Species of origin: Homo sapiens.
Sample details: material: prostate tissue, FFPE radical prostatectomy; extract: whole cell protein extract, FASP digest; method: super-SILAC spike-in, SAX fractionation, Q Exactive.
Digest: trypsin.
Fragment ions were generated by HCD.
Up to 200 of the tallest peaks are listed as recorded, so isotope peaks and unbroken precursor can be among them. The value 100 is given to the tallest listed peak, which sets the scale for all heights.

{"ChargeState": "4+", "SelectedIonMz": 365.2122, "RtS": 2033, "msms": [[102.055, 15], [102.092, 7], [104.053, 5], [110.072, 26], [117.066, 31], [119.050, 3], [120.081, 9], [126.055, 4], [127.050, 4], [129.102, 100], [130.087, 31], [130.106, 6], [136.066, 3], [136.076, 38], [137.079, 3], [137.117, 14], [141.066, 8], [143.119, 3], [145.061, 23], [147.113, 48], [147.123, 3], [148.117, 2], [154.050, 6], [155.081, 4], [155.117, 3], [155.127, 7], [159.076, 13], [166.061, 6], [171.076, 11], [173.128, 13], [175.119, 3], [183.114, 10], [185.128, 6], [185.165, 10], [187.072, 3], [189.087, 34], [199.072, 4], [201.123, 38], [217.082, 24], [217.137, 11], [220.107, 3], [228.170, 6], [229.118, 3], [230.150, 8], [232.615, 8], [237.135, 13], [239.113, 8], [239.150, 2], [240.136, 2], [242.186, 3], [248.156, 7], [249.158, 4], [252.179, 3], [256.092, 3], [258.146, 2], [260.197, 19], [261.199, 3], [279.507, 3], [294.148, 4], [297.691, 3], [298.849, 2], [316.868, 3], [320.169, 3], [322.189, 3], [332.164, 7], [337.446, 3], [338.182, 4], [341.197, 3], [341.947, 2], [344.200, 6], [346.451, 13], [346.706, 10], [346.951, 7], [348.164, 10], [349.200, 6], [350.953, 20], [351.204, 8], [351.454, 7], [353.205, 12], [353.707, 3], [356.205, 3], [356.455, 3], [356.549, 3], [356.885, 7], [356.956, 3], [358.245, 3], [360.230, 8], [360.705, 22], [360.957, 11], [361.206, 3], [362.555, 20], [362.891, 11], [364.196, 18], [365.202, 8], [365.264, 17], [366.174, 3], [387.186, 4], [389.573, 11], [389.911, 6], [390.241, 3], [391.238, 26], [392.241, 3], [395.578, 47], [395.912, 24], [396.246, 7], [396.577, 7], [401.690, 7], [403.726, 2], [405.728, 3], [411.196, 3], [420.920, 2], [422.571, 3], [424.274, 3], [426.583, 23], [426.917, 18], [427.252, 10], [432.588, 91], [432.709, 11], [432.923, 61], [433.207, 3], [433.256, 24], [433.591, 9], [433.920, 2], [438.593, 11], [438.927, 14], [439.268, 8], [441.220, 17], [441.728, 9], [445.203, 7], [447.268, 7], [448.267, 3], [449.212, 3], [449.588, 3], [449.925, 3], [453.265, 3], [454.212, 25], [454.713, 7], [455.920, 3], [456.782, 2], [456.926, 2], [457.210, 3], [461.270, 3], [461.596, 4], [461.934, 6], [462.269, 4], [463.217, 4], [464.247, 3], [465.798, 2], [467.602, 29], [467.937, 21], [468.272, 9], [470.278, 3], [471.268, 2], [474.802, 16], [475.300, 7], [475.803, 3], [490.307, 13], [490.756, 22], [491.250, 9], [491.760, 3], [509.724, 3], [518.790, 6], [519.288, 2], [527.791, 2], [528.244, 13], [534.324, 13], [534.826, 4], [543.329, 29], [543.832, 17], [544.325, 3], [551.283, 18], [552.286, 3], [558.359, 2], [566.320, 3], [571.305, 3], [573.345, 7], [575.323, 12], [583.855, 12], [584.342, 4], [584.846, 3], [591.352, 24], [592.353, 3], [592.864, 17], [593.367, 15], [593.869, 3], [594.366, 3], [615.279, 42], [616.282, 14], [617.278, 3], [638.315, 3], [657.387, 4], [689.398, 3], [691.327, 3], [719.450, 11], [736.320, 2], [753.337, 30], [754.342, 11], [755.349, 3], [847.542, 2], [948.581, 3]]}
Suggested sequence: GSEVHTKKTVMIK [0.99]
PTMs: none; Precursor mass error: +8.6 ppm; Backbone bonds with an ion: 12 of 12; From protein: Desmin (DES, P17661); Taxon: Homo sapiens; Precursor neutral mass: 1456.820 Da; Order not shown by the fragments: none
Annotation: 102.055 -> imm E, 104.053 -> imm M, 110.072 -> imm H, 117.066 -> a2, 127.050 -> b2-18, 129.102 -> y1-18, 130.087 -> y1-17, 130.106 -> y1-18 iso1, 145.061 -> b2, 147.113 -> y1, 148.117 -> y1 iso1, 242.186 -> y2-18, 256.092 -> b3-18, 260.197 -> y2, 261.199 -> y2 iso1, 316.868 -> y8^3, 320.169 -> VHT-18 internal, 332.164 -> TVM internal, 338.182 -> VHT internal, 344.200 -> VMI internal, 350.953 -> y12^4, 351.204 -> y12^4 iso1, 351.454 -> y12^4 iso2, 358.245 -> TKK internal, 360.230 -> y6^2, 360.705 -> p-18^4, 360.957 -> p-17^4, 361.206 -> p-17^4 iso1, 362.555 -> y9^3, 362.891 -> y9^3 iso1, 391.238 -> y3, 392.241 -> y3 iso1, 395.578 -> y10^3, 395.912 -> y10^3 iso1, 396.246 -> y10^3 iso2, 396.577 -> y10^3 iso3, 424.274 -> y7^2, 438.593 -> y11^3, 438.927 -> y11^3 iso1, 465.798 -> y8-18^2, 467.602 -> y12^3, 467.937 -> y12^3 iso1, 468.272 -> y12^3 iso2, 474.802 -> y8^2, 475.300 -> y8^2 iso1, 475.803 -> y8^2 iso2, 490.307 -> y4, 534.324 -> y9-18^2, 534.826 -> y9-18^2 iso1, 543.329 -> y9^2, 543.832 -> y9^2 iso1, 573.345 -> y5-18, 583.855 -> y10-18^2, 591.352 -> y5, 592.353 -> y5 iso1, 592.864 -> y10^2, 593.367 -> y10^2 iso1, 593.869 -> y10^2 iso2, 594.366 -> y10^2 iso3, 657.387 -> y11^2, 719.450 -> y6, 847.542 -> y7